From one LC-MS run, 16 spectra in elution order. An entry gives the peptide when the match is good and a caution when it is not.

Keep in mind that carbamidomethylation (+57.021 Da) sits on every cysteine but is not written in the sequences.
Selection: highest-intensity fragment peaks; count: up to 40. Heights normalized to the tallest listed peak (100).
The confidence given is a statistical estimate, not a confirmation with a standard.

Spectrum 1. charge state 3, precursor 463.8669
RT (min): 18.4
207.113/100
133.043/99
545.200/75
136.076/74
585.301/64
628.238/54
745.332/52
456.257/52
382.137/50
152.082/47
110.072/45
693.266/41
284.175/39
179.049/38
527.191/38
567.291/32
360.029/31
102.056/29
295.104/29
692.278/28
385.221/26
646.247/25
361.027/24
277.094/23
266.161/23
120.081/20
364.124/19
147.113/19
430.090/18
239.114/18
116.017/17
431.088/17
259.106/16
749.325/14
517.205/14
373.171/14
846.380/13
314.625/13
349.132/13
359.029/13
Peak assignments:
147.11: y1
284.18: y2
385.22: y3
456.26: y4
585.30: y5
745.33: y6
373.17: y6²⁺
846.38: y7
266.16: y2-H2O
567.29: y5-H2O
277.09: b2-NH3
364.12: b3-NH3
527.19: b4-NH3
628.24: b5-NH3
314.63: b5-NH3²⁺
545.20: b9-NH3²⁺
152.08: a1
239.11: internal TH
102.06: imm. E
110.07: imm. H
133.04: imm. C(cam)
136.08: imm. Y
Call: [Acetyl]-HNSYTCEATHK
Confidence in the match: 0.85
Monoisotopic mass: 1388.5779 Da

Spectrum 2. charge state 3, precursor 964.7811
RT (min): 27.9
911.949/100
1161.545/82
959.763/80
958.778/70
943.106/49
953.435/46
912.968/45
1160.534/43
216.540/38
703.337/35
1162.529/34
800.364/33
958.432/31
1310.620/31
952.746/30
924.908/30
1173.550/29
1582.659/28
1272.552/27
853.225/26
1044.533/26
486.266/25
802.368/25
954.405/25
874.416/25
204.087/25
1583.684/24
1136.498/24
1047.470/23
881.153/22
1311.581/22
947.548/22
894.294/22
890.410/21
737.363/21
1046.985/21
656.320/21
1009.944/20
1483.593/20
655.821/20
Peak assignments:
486.27: y4
737.36: y6
874.42: y7
1044.53: y9
1310.62: y11
655.82: y11²⁺
1046.99: y18²⁺
800.36: b6
1483.59: b12
1582.66: b13
924.91: b15²⁺
1009.94: b17²⁺
1272.55: b21²⁺
1173.55: y20-H2O²⁺
958.78: parent-H2O³⁺
656.32: y11²⁺ 13C
Call: NWVERN[Deamidated]SYSCSVVHEGLHNHHTTK
Confidence in the match: 0.75
Runners-up: N[Deamidated]WVERNSYSCSVVHEGLHNHHTTK 0.10

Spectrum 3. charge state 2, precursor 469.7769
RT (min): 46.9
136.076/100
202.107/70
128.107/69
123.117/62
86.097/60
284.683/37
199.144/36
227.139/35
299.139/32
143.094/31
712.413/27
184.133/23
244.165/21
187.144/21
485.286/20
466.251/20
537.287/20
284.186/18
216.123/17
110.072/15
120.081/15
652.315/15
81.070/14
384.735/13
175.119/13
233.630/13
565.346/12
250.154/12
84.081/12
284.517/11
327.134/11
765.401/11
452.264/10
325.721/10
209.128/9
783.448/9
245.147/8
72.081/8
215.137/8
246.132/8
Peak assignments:
244.17: y2
452.26: y4
565.35: y5
712.41: y6
783.45: y7
227.14: b2
209.13: b2-H2O
128.11: a1
199.14: a2
84.08: imm. K-NH3
86.10: imm. L/I
110.07: imm. H
120.08: imm. F
Call: [Acetyl]-LAFIAHPK
Confidence in the match: 0.80

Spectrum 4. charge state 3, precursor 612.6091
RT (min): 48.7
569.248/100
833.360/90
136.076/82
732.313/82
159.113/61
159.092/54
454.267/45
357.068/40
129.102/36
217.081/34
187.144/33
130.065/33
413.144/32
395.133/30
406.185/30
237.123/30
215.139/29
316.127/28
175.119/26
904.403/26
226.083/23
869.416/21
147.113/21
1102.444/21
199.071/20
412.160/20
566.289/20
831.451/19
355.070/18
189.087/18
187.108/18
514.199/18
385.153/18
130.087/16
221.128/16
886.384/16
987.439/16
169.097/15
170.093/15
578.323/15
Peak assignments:
175.12: y1
406.19: y3
569.25: y4
732.31: y5
833.36: y6
904.40: y7
215.14: b2
886.38: y7-H2O
987.44: y8-H2O
187.14: a2
189.09: internal TS[Formyl]-CO
199.07: internal TS[Formyl]-H2O
217.08: internal TS[Formyl]
136.08: imm. Y
Call: ITS[Formyl]VDTADTATYYCAR
Confidence in the match: 0.15
Runners-up: ITSVDT[Formyl]ADTATYYCAR 0.10; ITSVDTADT[Formyl]ATYYCAR 0.10

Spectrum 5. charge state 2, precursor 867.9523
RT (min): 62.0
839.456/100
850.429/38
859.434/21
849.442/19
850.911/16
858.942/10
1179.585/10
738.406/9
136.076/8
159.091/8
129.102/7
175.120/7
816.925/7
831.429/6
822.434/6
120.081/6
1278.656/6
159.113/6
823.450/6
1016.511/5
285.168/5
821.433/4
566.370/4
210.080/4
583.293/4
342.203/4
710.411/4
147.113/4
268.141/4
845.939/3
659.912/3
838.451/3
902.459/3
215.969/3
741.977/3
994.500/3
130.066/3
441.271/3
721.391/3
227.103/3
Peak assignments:
175.12: y1
721.39: y6
994.50: y8
858.94: parent-H2O²⁺
859.43: parent-NH3²⁺
136.08: imm. Y
Call: [Acetyl]-VTNRDIICQIAYAR
Confidence in the match: 0.35

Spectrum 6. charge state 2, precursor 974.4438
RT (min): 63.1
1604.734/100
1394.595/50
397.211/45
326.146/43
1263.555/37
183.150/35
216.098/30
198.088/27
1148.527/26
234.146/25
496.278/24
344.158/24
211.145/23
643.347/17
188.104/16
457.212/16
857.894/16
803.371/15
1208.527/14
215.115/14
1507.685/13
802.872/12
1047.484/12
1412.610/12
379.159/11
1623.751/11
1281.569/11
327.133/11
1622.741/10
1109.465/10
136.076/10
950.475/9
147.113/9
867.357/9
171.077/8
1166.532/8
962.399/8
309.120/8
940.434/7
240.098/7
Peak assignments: nothing assigned
Call: unknown

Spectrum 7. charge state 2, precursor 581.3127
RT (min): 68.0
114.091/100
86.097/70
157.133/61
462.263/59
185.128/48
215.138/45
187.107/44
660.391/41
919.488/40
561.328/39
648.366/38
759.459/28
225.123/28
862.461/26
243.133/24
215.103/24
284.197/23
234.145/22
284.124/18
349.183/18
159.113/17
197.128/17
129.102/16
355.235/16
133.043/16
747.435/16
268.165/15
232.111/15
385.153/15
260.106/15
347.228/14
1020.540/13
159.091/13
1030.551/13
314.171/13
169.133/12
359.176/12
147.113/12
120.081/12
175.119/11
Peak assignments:
147.11: y1
234.15: y2
347.23: y3
561.33: y5
660.39: y6
759.46: y7
919.49: y8
1020.54: y9
243.13: b2
129.10: y1-H2O
225.12: b2-H2O
385.15: b3-H2O
114.09: a1
215.14: a2
187.11: internal VD-CO
215.10: internal VD
232.11: internal CV-CO
260.11: internal CV
314.17: internal VVD
359.18: internal CVV
86.10: imm. L/I
133.04: imm. C(cam)
Call: [Acetyl]-VTCVVVDISK
Confidence in the match: 0.75

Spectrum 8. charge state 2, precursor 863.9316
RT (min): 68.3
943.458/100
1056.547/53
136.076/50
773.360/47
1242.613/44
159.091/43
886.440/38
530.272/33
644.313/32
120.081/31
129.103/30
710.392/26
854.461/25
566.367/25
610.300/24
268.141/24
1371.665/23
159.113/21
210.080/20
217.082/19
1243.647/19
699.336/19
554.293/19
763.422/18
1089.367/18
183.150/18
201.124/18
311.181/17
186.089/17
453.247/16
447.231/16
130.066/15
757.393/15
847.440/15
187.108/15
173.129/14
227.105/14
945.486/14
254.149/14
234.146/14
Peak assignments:
530.27: y5
644.31: y6
757.39: y7
886.44: y8
943.46: y9
1056.55: y10
1242.61: y11
1371.67: y12
186.09: b2
159.09: imm. W
Call: GQGLEWIGEINPSNGR
Confidence in the match: 0.99
Monoisotopic mass: 1725.8434 Da

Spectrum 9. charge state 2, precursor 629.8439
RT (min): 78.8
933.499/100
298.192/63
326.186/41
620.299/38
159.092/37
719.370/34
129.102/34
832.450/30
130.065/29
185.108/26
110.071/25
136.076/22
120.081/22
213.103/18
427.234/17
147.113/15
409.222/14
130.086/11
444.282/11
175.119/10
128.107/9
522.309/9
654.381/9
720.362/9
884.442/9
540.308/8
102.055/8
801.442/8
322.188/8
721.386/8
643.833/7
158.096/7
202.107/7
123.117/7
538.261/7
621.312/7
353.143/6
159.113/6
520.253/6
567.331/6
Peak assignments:
175.12: y1
620.30: y5
719.37: y6
832.45: y7
933.50: y8
326.19: b2
427.23: b3
409.22: b3-H2O
522.31: b4-H2O
298.19: a2
102.06: imm. E
159.09: imm. W
Call: [Delta:H(2)C(2)]-LWTLVSEQTR
Confidence in the match: 0.80

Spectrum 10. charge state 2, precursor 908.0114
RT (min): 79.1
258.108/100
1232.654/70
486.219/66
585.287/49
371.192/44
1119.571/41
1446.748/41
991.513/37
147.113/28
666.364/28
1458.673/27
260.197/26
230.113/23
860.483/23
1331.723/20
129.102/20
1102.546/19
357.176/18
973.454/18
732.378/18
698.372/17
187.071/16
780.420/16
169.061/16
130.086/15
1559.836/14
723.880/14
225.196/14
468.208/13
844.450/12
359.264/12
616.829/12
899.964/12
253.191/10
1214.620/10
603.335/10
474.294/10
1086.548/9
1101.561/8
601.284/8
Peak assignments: nothing assigned
Call: not identified

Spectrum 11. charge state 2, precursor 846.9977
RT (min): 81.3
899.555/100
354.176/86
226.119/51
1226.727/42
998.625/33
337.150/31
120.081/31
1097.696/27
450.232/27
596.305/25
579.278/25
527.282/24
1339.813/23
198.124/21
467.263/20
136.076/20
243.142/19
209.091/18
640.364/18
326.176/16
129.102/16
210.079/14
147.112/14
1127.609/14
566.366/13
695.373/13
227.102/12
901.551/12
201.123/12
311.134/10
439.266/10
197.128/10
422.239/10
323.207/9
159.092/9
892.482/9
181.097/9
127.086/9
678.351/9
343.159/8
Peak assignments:
147.11: y1
899.56: y9
998.63: y10
1097.70: y11
1226.73: y12
1339.81: y13
226.12: b2
354.18: b3
467.26: b4
596.31: b5
695.37: b6
129.10: y1-H2O
209.09: b2-NH3
337.15: b3-NH3
450.23: b4-NH3
579.28: b5-NH3
678.35: b6-NH3
127.09: a1
198.12: a2
439.27: a4
197.13: internal VP
343.16: internal PSAS
527.28: internal PSASAL
Call: [Delta:H(2)C(2)]-QAQIEVVPSASALIIK
Confidence in the match: 0.35

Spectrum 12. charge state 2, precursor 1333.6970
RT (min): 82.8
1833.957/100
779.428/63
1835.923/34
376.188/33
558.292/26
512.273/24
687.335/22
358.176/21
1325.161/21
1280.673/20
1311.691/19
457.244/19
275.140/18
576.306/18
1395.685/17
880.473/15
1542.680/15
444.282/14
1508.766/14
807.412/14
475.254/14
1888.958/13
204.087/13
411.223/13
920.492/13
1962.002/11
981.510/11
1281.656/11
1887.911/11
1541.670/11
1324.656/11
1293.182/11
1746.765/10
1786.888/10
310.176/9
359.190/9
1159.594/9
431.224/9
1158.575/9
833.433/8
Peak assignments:
310.18: y2
411.22: y3
512.27: y4
779.43: y7
880.47: y8
1280.67: y12
1395.69: y13
1508.77: y14
1833.96: y17
981.51: y18²⁺
275.14: b2
376.19: b3
475.25: b4
576.31: b5
833.43: b7
1786.89: b16
358.18: b3-H2O
457.24: b4-H2O
558.29: b5-H2O
687.34: b6-H2O
1325.16: parent-NH3²⁺
359.19: internal TEK
Call: [Delta:H(2)C(2)]-TFTVTEKPEVIDASELTPAVTTYK
Confidence in the match: 0.90
Monoisotopic mass: 2665.3738 Da

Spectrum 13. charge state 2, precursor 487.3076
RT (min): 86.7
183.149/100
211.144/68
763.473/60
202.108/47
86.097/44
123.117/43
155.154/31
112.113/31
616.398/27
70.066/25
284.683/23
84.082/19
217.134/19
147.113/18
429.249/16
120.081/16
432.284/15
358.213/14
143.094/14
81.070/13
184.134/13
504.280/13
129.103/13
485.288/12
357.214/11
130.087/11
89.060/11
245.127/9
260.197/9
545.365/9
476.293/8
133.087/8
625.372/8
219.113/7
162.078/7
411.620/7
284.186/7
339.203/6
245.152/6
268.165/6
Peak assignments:
147.11: y1
260.20: y2
432.28: y4
545.37: y5
616.40: y6
763.47: y7
211.14: b2
358.21: b3
429.25: b4
129.10: y1-H2O
130.09: y1-NH3
625.37: b6-H2O
112.11: a1
183.15: a2
219.11: internal AF
357.21: internal AITA
84.08: imm. K-NH3
86.10: imm. L/I
120.08: imm. F
Call: [Delta:H(2)C(2)]-IAFAITAIK
Confidence in the match: 0.90
Monoisotopic mass: 972.6008 Da

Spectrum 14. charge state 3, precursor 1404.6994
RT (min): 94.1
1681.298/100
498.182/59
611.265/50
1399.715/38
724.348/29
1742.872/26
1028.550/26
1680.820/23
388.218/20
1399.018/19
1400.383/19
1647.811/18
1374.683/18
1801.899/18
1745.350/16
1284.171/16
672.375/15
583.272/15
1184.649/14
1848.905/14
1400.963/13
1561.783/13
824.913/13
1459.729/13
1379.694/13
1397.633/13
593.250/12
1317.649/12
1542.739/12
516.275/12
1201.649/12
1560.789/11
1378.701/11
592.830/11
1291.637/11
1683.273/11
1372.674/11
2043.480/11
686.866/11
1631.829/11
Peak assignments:
388.22: y4
516.28: y5
672.38: y6
1028.55: y9
1184.65: y11
592.83: y11²⁺
686.87: y13²⁺
1459.73: y14
1560.79: y15
1848.91: b35²⁺
1291.64: b13-H2O
1317.65: b25-H2O²⁺
1399.02: parent-NH3³⁺
1561.78: y15 13C
Call: ESGPGILQ[Deamidated]PSQTLSLTCSFSGFSLRTSGMGVGWIRQPSGK
Confidence in the match: 0.30
Runners-up: ESGPGILQPSQ[Deamidated]TLSLTCSFSGFSLRTSGMGVGWIRQPSGK 0.30

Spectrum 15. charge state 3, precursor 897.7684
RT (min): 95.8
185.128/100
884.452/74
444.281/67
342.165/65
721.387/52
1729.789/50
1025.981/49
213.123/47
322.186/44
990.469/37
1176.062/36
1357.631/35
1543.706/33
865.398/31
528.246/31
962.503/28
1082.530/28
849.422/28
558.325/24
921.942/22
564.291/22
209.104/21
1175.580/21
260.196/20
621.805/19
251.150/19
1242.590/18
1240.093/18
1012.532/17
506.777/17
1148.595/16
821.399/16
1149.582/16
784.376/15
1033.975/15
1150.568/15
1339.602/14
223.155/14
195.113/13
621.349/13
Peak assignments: nothing assigned
Call: unassigned

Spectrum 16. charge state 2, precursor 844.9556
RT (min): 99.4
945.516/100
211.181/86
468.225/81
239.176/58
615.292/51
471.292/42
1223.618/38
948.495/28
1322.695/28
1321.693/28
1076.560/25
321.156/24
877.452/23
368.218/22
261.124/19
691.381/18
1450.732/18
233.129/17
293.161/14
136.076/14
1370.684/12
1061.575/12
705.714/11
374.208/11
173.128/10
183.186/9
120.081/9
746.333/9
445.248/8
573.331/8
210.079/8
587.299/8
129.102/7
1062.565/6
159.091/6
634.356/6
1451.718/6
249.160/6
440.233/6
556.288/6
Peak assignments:
471.29: y4
634.36: y5
691.38: y6
877.45: y7
948.50: y8
1061.58: y9
1321.69: y11
1450.73: y12
239.18: b2
368.22: b3
129.10: y1-H2O
211.18: a2
233.13: internal PY-CO
261.12: internal PY
374.21: internal PYI
445.25: internal PYIA
136.08: imm. Y
159.09: imm. W
1322.70: y11 13C
Call: [Delta:H(2)C(2)]-IVEPYIAWGYPNLK
Confidence in the match: 0.80

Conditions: organism=Mus musculus. Cleavage enzyme: trypsin. Acquisition: HCD on Q Exactive HF.